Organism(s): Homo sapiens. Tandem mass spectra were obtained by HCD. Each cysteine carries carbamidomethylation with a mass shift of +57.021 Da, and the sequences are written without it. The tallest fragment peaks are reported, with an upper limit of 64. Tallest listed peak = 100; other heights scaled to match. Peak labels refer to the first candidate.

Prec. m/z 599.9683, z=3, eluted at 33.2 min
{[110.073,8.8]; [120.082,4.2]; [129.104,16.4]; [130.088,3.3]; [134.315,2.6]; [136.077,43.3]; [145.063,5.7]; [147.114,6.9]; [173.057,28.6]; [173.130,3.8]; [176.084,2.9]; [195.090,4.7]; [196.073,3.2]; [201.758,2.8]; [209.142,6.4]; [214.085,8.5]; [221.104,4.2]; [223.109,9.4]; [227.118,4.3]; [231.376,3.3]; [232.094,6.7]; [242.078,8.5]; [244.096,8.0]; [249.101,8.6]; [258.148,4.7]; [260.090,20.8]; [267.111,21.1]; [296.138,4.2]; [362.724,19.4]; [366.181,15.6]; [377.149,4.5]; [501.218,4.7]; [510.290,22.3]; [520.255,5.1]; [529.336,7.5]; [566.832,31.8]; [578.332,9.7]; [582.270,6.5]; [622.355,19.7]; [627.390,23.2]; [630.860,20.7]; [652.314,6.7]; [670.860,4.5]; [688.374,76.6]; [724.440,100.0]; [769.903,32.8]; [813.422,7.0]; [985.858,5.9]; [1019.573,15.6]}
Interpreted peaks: 147.114 y1 | 627.390 y6 | 724.440 y7 | 362.724 y7^2 | 1019.573 y10 | 510.290 y10^2 | 566.832 y11^2 | 630.860 y12^2 | 688.374 y13^2 | 769.903 y14^2 | 813.422 y15^2 | 173.057 b2 | 260.090 b3 | 129.104 y1-H2O | 130.088 y1-NH3 | 622.355 y12-NH3^2 | 242.078 b3-H2O | 145.063 a2 | 232.094 a3 | 195.090 internal GH | 244.096 internal DQ | 296.138 internal TGH | 578.332 internal PPGPTK | 110.073 immonium H | 136.077 immonium Y
Putative IDs:
  DGSYDQLTGHPPGPTKK 99%
Mods: none
Formula: C78H120N22O27
Calculated monoisotopic mass: 1796.8693 Da
Intensity explained: 78%
Species: Homo sapiens
Measured neutral mass: 1796.883 Da